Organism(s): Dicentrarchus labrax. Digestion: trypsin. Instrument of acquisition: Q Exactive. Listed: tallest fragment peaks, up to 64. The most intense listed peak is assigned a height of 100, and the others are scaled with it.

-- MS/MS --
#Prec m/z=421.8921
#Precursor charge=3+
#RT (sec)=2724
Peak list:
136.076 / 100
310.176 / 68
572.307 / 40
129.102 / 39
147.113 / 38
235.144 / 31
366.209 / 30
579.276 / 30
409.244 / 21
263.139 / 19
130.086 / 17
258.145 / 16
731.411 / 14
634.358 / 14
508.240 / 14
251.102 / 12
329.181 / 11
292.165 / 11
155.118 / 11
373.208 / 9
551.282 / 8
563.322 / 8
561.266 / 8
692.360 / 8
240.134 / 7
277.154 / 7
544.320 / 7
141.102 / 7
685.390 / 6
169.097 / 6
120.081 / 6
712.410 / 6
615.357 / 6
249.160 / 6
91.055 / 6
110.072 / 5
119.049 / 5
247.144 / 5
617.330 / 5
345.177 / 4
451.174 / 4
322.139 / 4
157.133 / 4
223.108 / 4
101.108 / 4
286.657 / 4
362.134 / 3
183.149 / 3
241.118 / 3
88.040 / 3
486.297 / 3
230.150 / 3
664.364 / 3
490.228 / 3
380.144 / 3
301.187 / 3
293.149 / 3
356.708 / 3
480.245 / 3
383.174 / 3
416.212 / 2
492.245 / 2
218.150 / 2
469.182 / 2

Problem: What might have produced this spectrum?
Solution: KESYAIYVYK, 0.99

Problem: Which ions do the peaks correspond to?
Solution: a1 (101.108) | y1-H2O (129.102) | y1-NH3 (130.086) | imm Y (136.076) | y1 (147.113) | SY-CO internal (223.108) | a2 (230.150) | YV-CO internal (235.144) | b2-H2O (240.134) | b2-NH3 (241.118) | IY-CO internal (249.160) | SY internal (251.102) | b2 (258.145) | YV internal (263.139) | IY internal (277.154) | y4^2 (286.657) | y2-H2O (292.165) | y2-NH3 (293.149) | y2 (310.176) | SYA internal (322.139) | b3 (345.177) | ESY-H2O internal (362.134) | ESY internal (380.144) | y3 (409.244) | prec-NH3^3 (416.212) | a4 (480.245) | b4-H2O (490.228) | b4 (508.240) | a5 (551.282) | b5-H2O (561.266) | y4 (572.307) | b5 (579.276) | a6 (664.364) | y5 (685.390) | b6 (692.360)